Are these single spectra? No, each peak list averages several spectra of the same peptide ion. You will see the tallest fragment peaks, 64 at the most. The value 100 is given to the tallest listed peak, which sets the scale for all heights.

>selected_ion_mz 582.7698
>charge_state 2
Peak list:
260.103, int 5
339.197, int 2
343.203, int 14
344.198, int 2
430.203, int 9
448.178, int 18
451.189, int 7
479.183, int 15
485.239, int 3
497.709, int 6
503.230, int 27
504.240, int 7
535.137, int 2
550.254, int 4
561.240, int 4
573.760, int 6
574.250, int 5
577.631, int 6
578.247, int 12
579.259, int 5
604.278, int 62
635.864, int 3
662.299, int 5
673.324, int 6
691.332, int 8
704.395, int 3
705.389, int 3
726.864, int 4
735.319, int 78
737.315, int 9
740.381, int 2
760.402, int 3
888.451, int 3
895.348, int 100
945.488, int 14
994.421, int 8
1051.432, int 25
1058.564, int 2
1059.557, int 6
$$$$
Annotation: 260.103 int(VC[Carbamidomethyl]); 343.203 y3; 430.203 b4; 448.178 y7++; 497.709 y8++; 503.230 y4; 504.240 y4 iso1; 561.240 b5; 573.760 parent-H2O++; 574.250 parent-NH3++; 604.278 y5; 662.299 b6; 735.319 y6; 895.348 y7; 994.421 y8; 1051.432 y9
Call: LGVC[Carbamidomethyl]MTC[Carbamidomethyl]PAR
Confidence in the match: very high
Modifications: carbamidomethylation on C4 and carbamidomethylation on C7 | Elemental formula: C46H81N15O14S3 | Calculated monoisotopic mass: 1163.5250 Da | Cleavages seen: 7 of 9 | Residues the ladder does not order: P8-R10

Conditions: In terms of species, the sample is from Zea mays. The peptide ions were fragmented by CID.